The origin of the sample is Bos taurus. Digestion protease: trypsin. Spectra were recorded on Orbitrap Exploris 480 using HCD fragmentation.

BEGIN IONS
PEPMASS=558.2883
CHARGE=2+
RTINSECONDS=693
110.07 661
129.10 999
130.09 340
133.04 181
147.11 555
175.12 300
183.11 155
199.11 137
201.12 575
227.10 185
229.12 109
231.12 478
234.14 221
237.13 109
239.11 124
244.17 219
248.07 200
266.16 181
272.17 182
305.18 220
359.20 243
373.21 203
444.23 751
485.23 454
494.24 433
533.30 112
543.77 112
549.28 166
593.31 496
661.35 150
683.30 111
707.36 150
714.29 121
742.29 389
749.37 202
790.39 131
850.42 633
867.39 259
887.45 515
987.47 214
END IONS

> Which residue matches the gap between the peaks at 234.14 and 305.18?
The gap amounts to 71.04; the matching residue is alanine (A) at residue mass 71.04.

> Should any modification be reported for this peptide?
No modification to report.

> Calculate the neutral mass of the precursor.
Computed: 1114.562 Da. Method: (m/z − 1.00728) × 2.

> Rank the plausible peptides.
- KHTTDLDASK 99%

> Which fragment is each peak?
147.11 y1 +K, 234.14 y2 +S, 305.18 y3 +A, 533.30 y5 +LD, 749.37 y7 +TD, 850.42 y8 +T, 987.47 y9 +H, 494.24 y9²⁺, 266.16 b2 +KH, 485.23 b9²⁺, 129.10 y1-H2O, 130.09 y1-NH3, 549.28 prec-H2O²⁺, 110.07 imm. H

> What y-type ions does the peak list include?
y1, y2, y3, y5, y7, y8 and y9.